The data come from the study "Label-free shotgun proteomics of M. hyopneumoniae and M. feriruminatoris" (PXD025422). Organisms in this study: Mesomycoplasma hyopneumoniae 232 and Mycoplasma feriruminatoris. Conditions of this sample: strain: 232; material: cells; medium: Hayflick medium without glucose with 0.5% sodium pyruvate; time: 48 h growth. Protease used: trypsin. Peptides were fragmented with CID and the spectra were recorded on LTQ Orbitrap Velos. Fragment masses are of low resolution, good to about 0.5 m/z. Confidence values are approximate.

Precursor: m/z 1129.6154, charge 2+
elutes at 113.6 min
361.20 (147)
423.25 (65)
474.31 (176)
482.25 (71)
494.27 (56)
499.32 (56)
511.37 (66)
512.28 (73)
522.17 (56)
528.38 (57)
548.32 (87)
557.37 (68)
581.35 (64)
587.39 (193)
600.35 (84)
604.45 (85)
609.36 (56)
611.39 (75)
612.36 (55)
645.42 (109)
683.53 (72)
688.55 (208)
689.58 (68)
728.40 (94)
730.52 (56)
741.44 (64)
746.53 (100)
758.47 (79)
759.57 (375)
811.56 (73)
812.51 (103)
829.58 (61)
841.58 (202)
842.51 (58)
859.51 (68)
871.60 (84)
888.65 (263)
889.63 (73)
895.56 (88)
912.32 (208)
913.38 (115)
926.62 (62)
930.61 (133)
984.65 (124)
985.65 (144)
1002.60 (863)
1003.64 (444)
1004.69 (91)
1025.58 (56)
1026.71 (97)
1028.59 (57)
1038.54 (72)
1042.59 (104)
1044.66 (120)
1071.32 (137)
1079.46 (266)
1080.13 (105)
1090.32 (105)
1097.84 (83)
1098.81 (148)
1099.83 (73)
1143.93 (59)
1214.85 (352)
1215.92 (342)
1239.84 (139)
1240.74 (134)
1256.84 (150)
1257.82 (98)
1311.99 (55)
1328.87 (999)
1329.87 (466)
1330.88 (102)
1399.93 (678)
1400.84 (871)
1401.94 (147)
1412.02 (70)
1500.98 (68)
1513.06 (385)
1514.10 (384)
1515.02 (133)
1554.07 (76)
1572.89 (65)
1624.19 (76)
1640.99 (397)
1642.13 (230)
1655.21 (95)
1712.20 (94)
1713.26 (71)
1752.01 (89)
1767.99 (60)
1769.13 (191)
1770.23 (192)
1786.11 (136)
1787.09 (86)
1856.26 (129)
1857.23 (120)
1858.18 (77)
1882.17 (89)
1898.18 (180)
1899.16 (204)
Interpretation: TPGFSGAQLANVINEATLLSVR - 0.99
Modifications: none; Formula: C99H164N28O32; Mass error: +4.3 ppm; Intensity explained: 66%; Source protein: ATP-dependent zinc metalloprotease FtsH (ftsH, Q601M7); Protein positions: 430-451; Species: Mesomycoplasma hyopneumoniae; Neutral mass: 2257.216 Da
Peak labels:
y3: 361.20
y4: 474.31
y5: 587.39
b7-H2O: 600.35
y6: 688.55
y6 isotope: 689.58
b8-H2O: 728.40
b8: 746.53
y7: 759.57
b9-H2O: 841.58
b9: 859.51
y8-NH3: 871.60
y8: 888.65
y8 isotope: 889.63
b10: 930.61
y9-H2O: 984.65
y9-NH3: 985.65
y9: 1002.60
y9 isotope: 1003.64
b11-H2O: 1026.71
b11: 1044.66
y21(2+): 1079.46
y10-H2O: 1097.84
y10-NH3: 1098.81
y10-NH3 isotope: 1099.83
y11: 1214.85
b13-NH3: 1239.84
b13-NH3 isotope: 1240.74
b13: 1256.84
b13 isotope: 1257.82
y12-NH3: 1311.99
y12: 1328.87
y12 isotope: 1329.87
y13: 1399.93
y14: 1513.06
y14 isotope: 1514.10
y15: 1640.99
y15 isotope: 1642.13
y16: 1712.20
y16 isotope: 1713.26
y17-NH3: 1752.01
b18-NH3: 1767.99
y17: 1769.13
y17 isotope: 1770.23
y18: 1856.26
y18 isotope: 1857.23
b19: 1898.18
b19 isotope: 1899.16